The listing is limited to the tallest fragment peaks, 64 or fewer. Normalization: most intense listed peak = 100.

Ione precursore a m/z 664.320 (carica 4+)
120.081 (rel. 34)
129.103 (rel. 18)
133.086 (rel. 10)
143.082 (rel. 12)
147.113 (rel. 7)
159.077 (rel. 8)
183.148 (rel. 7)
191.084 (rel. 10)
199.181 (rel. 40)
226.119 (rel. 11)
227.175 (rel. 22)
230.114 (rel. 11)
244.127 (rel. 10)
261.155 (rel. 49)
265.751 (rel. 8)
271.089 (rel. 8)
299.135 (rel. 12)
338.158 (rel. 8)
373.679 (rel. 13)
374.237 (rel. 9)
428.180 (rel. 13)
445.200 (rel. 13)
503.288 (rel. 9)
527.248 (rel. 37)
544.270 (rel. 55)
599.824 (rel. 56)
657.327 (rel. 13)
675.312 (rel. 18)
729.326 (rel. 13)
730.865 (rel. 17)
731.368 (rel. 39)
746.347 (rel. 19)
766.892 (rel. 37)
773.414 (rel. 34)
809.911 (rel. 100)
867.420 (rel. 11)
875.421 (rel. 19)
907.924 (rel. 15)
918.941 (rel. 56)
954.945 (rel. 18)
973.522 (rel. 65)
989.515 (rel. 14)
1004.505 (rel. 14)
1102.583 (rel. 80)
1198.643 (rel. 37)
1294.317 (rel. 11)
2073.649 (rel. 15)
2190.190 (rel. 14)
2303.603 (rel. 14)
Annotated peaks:
  809.911 y14++
  599.824 y10++
  918.941 y16++
  544.270 b5
  261.155 y2
  731.368 y12++ isotope
  1198.643 y10
  527.248 b5-NH3
  120.081 F immonium
  746.347 b7
  875.421 y15++
  675.312 b6
  129.103 y1-H2O
  730.865 y12++
  428.180 b4-NH3
  445.200 b4
  657.327 y11++
  729.326 b7-NH3
  143.082 internal AA
  299.135 b3-H2O
  230.114 internal TQ
  244.127 y2-NH3
  374.237 y3
  503.288 y4
  159.077 internal AS
  147.113 y1
Proposed sequence: QSTQVMAASMSAFDPLKNQDEINK isolated at M+1 (90%)
PTMs: none | Formula: C111H181N31O40S2 | Bonds covered: 14 of 23 | From protein: Protein TFG (TFG, Q92734) | Protein's organism: Homo sapiens

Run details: Origin (species): Homo sapiens. Proteolysis: trypsin. Fragmentation = HCD.